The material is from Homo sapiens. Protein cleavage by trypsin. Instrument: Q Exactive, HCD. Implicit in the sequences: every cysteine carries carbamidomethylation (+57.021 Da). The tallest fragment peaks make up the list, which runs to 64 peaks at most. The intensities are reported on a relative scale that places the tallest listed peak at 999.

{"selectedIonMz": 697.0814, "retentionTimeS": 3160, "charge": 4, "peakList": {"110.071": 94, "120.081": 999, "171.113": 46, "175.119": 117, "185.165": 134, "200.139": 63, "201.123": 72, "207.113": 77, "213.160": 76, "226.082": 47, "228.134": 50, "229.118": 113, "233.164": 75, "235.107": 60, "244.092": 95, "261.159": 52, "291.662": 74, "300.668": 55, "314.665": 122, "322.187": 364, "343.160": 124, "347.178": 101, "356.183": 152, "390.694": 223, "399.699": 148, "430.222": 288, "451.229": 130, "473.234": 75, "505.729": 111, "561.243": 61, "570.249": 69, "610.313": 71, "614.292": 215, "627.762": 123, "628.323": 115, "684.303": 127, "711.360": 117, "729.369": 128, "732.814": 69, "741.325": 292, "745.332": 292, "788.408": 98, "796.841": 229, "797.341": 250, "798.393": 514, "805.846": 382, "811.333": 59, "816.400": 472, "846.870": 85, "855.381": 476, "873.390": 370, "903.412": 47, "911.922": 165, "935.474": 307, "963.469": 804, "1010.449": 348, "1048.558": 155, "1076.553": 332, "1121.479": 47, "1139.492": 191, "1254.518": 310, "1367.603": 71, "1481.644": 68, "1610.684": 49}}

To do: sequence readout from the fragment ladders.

For precursor m/z 697.0814 and charge 4+: neutral mass 2784.296 Da.

y series, C-terminal residue first, counted from water plus a proton (19.018):
y1 175.119: +156.101 = R
y2 322.187: +147.068 = F
y3 451.229: +129.042 = E
y4 614.292: +163.063 = Y
y5 745.332: +131.040 = M
y6 873.390: +128.058 = Q
y7 1010.449: +137.059 = H
y8 1139.492: +129.043 = E
y9 1254.518: +115.026 = D
y10 1367.603: +113.085 = L/I
y11 1481.644: +114.041 = N
y12 1610.684: +129.040 = E
What is left from the last y ion to MH+: 1174.62 = unidentified residues

The b-ion series, read from the N-terminus, with a start of 1.007 (one proton):
b? 430.222: +429.215 = unidentified residues
b? 628.323: +198.101 = possibly P + T (order not shown)
b? 729.369: +101.046 = T
b? 816.400: +87.031 = S
b? 963.469: +147.069 = F
b? 1076.553: +113.084 = L/I

From b 1076.553, y 1610.684 and the neutral mass: 99.07 = V

Partial sequence: [429.215 Da][198.101 Da]TSFLVENLDEHQMYEFR. Each L may be isoleucine.

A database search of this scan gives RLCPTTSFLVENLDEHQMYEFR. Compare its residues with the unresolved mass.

RLC(+57.02) weighs 429.216, for the gap of 429.215.
PT weighs 198.100, for the gap of 198.101.
Its calculated mass is 2784.300 Da, and the precursor gives 2784.296.

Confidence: 99%
Peak identities:
  175.12 y1+ +R
  322.19 y2+ +F
  451.23 y3+ +E
  614.29 y4+ +Y
  745.33 y5+ +M
  873.39 y6+ +Q
  1010.45 y7+ +H
  505.73 y7++
  1139.49 y8+ +E
  570.25 y8++
  1254.52 y9+ +D
  627.76 y9++
  1367.60 y10+ +L
  684.30 y10++
  1481.64 y11+ +N
  741.33 y11++
  1610.68 y12+ +E
  805.85 y12++
  855.38 y13++ +V
  911.92 y14++ +L
  430.22 b3+ +RLC
  628.32 b5+ +PT
  314.67 b5++
  729.37 b6+ +T
  816.40 b7+ +S
  963.47 b8+ +F
  1076.55 b9+ +L
  1121.48 y8-H2O+
  561.24 y8-H2O++
  732.81 y11-NH3++
  796.84 y12-H2O++
  797.34 y12-NH3++
  846.87 y13-NH3++
  903.41 y14-NH3++
  610.31 b5-H2O+
  711.36 b6-H2O+
  356.18 b6-H2O++
  798.39 b7-H2O+
  399.70 b7-H2O++
  473.23 b8-H2O++
  788.41 a7+
  935.47 a8+
  1048.56 a9+
  185.17 int LV-CO
  200.14 int NL-CO
  201.12 int VE-CO
  207.11 int SF-CO
  213.16 int LV
  226.08 int EN-H2O
  228.13 int NL
  229.12 int VE
  233.16 int FL-CO
  235.11 int SF
  244.09 int EN
  261.16 int FL
  343.16 int VEN
  110.07 Imm-H
  120.08 Imm-F